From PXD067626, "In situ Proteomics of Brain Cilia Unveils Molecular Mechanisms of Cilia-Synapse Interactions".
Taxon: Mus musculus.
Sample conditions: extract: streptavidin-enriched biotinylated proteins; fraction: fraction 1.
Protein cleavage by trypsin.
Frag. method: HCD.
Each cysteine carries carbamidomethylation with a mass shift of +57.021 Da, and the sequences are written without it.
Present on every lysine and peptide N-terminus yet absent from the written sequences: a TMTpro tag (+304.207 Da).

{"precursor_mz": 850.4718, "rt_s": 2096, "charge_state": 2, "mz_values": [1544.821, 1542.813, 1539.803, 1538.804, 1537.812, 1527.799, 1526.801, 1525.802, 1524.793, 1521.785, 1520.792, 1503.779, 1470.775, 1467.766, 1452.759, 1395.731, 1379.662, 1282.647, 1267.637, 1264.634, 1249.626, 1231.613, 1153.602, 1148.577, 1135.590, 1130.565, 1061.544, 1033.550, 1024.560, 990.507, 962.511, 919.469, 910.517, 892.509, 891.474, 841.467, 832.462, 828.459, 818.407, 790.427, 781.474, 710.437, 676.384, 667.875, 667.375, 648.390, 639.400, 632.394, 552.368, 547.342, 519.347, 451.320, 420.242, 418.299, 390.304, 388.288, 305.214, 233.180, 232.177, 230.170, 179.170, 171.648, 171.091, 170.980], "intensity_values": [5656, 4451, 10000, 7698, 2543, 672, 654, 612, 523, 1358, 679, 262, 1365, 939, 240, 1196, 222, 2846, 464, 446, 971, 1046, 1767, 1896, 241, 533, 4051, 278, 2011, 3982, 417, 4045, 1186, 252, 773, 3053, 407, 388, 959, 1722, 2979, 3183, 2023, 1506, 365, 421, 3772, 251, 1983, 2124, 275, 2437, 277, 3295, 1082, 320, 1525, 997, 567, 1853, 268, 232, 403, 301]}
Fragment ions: 305.214 cleaved tag, 390.304 a1, 418.299 b1, 451.320 y1, 519.347 a2, 547.342 b2, 552.368 y2, 639.400 y3, 648.390 a3, 676.384 b3, 710.437 y4, 781.474 y5, 790.427 b4, 841.467 prec-18^2, 891.474 a5, 892.509 y6-18, 910.517 y6, 919.469 b5, 962.511 a6, 990.507 b6, 1024.560 y7, 1033.550 a7, 1061.544 b7, 1130.565 b8-18, 1135.590 y8-18, 1148.577 b8, 1153.602 y8, 1231.613 b9-18, 1249.626 b9, 1264.634 y9-18, 1282.647 y9
Proposed sequence: LEENEAASTK (secure, 99%)
Mods: only the fixed ones
Theoretical neutral mass: 1698.9285 Da
Precursor error: +0.3 ppm
Cleavages seen: 9 of 9
Source protein: SUMO-activating enzyme subunit 2 (Uba2, Q9Z1F9)
Protein positions: 612-621
Observed mass: 1698.929 Da
Order taken from the database: none